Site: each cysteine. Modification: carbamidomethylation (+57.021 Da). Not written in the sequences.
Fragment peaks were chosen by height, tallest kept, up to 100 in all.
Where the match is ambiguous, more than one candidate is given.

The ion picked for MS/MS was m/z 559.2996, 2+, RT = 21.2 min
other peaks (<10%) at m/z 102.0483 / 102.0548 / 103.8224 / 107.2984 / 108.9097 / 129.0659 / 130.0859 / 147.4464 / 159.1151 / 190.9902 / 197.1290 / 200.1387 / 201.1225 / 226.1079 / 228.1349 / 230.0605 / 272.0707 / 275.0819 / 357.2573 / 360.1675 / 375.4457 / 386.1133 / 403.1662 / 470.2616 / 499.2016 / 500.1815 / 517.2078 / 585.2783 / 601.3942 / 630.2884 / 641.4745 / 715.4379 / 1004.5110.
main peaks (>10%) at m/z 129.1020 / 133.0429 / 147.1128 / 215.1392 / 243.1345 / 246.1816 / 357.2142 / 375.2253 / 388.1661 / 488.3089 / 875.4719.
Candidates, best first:
* LECNILEVK | 0.99
Mods: only the fixed ones; Elemental formula: C48H84N12O16S; Matched intensity: 89%
Annotated peaks: E immonium (102.0548) | y1-H2O+ (129.1020) | y1-NH3+ (130.0859) | C(cam) immonium (133.0429) | y1+ (147.1128) | int. NI-CO (200.1387) | a2+ (215.1392) | int. NI (228.1349) | b2+ (243.1345) | y2+ (246.1816) | int. CN (275.0819) | y3-H2O+ (357.2142) | y3+ (375.2253) | int. CNI (388.1661) | b3+ (403.1662) | int. NILE (470.2616) | y4+ (488.3089) | b4-H2O+ (499.2016) | b4-NH3+ (500.1815) | b4+ (517.2078) | y5+ (601.3942) | b5+ (630.2884) | y6+ (715.4379) | y7+ (875.4719) | y8+ (1004.5110)

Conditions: Species sampled: Xenopus laevis. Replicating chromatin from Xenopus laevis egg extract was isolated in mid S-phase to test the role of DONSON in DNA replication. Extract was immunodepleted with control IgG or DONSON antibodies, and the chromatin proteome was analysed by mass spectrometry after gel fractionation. Recorded for this sample: material: egg extract replicating chromatin; fraction: band 04. Proteins were cut into peptides with trypsin. These spectra were measured on Orbitrap Fusion Lumos.